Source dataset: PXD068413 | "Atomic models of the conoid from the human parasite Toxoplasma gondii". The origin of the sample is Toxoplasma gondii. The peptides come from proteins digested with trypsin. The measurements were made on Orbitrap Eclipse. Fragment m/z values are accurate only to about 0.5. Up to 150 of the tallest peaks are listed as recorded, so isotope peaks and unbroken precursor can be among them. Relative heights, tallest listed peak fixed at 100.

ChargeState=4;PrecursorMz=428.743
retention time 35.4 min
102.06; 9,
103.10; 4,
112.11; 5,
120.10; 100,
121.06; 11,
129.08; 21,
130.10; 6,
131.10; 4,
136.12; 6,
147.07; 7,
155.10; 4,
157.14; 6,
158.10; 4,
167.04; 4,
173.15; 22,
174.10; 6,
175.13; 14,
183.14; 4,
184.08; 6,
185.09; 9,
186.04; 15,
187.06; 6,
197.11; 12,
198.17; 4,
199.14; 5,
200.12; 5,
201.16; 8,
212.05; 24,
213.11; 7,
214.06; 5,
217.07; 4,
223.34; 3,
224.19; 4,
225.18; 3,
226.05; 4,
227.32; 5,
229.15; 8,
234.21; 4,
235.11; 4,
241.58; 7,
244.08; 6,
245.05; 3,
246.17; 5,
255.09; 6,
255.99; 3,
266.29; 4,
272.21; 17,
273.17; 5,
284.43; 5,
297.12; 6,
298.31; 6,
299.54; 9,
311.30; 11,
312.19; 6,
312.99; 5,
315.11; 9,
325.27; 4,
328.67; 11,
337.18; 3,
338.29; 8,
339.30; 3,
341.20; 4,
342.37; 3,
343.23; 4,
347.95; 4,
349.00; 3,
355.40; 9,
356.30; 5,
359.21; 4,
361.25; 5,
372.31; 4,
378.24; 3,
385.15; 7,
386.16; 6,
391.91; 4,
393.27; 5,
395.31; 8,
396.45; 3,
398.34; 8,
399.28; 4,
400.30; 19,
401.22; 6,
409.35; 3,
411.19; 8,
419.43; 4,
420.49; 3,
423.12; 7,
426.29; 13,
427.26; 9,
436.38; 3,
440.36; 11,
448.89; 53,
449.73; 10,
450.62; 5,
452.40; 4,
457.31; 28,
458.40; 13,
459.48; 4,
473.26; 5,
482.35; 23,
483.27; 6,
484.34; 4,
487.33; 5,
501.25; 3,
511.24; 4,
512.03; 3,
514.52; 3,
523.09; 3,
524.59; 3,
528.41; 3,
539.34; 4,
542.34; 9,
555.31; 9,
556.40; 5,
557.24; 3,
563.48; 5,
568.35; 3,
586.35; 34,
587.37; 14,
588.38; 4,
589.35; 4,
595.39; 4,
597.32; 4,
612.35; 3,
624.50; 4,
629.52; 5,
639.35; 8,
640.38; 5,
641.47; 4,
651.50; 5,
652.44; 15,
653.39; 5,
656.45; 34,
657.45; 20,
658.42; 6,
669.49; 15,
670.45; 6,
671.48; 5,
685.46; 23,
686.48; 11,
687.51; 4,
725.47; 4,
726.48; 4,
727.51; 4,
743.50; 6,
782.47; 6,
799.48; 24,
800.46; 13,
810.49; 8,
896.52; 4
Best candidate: KIIAENFPNVEGKPR
Match probability: 0.99
Theoretical neutral mass: 1710.9417 Da; Explained intensity: 34%; Cleavages seen: 11 of 14; From protein: NADH:ubiquinone reductase (non-electrogenic) (TGME49_288830, S8EWS1); Position in protein: 433-447; Residues whose order the peaks leave open: K1-I3, E5-N6
Assignments: 175.13: y1, 272.21: y2, 400.30: y3, 457.31: y4, 586.35: y5, 685.46: y6, 799.48: y7, 448.89: y8^2, 355.40: b3, 426.29: b4, 669.49: b6, 652.44: b6-NH3, 120.10: immonium F, 401.22: y3 isotope, 587.37: y5 isotope, 653.39: b6-NH3 isotope, 670.45: b6 isotope, 686.48: y6 isotope, 800.46: y7 isotope